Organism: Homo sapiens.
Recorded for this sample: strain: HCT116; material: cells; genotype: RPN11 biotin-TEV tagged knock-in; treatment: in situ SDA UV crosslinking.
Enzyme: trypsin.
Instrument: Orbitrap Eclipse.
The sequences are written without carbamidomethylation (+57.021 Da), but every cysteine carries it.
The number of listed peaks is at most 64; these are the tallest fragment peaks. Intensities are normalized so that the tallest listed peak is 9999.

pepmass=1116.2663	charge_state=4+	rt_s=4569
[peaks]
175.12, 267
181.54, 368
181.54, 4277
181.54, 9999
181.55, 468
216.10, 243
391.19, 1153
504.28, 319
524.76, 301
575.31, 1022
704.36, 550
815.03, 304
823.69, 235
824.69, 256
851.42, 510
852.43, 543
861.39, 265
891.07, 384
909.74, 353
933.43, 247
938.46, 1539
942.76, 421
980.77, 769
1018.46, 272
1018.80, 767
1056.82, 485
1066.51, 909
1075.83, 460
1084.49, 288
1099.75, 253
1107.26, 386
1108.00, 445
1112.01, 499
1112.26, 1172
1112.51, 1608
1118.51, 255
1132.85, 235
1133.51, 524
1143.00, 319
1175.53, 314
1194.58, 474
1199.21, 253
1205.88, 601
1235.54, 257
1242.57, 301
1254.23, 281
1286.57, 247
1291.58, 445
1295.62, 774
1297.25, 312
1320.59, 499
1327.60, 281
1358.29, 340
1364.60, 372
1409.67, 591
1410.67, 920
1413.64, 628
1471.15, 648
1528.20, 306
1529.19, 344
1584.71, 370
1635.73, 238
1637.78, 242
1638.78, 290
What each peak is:
| m/z | ion |
|---|---|
| 175.12 | y1 |
| 391.19 | y3 |
| 504.28 | y4 |
| 575.31 | y5 |
| 704.36 | y6 |
| 851.42 | y7 |
| 938.46 | y8 |
| 1066.51 | y9 |
| 1194.58 | y10 |
| 1295.62 | y11 |
| 1409.67 | y12 |
| 1637.78 | y14 |
| 823.69 | b21 3+ |
| 1291.58 | b22 2+ |
| 861.39 | b22 3+ |
| 980.77 | b26 3+ |
| 1018.46 | b27 3+ |
| 1132.85 | b30 3+ |
| 1175.53 | b31 3+ |
| 524.76 | y9-H2O 2+ |
| 1112.01 | precursor-NH3 4+ |
| 852.43 | y7 M+1 |
| 1018.80 | b27 3+ M+1 |
| 1112.26 | precursor-NH3 4+ M+1 |
| 1112.51 | precursor-NH3 4+ M+2 |
| 1410.67 | y12 M+1 |
| 1638.78 | y14 M+1 |
Match: [Gln->pyro-Glu]-QTGRPEM[Oxidation]VVGWYHSHPGFGCWLSGVDINTQQSFEALSER (85%)
Bond coverage: 15 of 38
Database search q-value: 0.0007
Protein: 26S proteasome non-ATPase regulatory subunit 14 (PSMD14, O00487)
Residues whose order the peaks leave open: Q1-W21, S23-V25, S37-E38